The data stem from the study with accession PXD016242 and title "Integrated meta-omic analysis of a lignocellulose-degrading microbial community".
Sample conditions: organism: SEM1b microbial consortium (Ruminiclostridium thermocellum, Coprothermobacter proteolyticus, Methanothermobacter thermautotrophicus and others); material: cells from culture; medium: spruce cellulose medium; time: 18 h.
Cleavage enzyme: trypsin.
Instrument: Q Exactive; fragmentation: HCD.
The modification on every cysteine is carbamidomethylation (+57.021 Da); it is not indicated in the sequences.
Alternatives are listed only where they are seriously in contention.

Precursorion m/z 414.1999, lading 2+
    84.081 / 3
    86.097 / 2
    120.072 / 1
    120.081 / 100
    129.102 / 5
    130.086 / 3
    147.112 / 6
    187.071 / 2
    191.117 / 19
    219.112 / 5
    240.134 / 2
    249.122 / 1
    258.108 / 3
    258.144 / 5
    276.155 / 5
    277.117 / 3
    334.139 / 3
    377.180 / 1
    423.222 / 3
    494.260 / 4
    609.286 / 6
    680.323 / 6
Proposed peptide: FADAFEK (confidence 99%)
Modifications: none | Calculated monoisotopic mass: 826.3861 Da | Precursor error: -1.1 ppm | Source protein: V-type ATP synthase beta chain (atpB, A3DHP1) | Location: 404-410 | Species: Acetivibrio thermocellus | Order taken from the database: none
Marked peaks:
    84.081 / 3 (immonium K-NH3)
    86.097 / 2 (unassigned)
    120.072 / 1 (unassigned)
    120.081 / 100 (immonium F)
    129.102 / 5 (y1-H2O)
    130.086 / 3 (y1-NH3)
    147.112 / 6 (y1)
    187.071 / 2 (int. AD)
    191.117 / 19 (a2)
    219.112 / 5 (b2)
    240.134 / 2 (unassigned)
    249.122 / 1 (int. FE-CO)
    258.108 / 3 (int. ADA)
    258.144 / 5 (y2-H2O)
    276.155 / 5 (y2)
    277.117 / 3 (int. FE)
    334.139 / 3 (b3)
    377.180 / 1 (unassigned)
    423.222 / 3 (y3)
    494.260 / 4 (y4)
    609.286 / 6 (y5)
    680.323 / 6 (y6)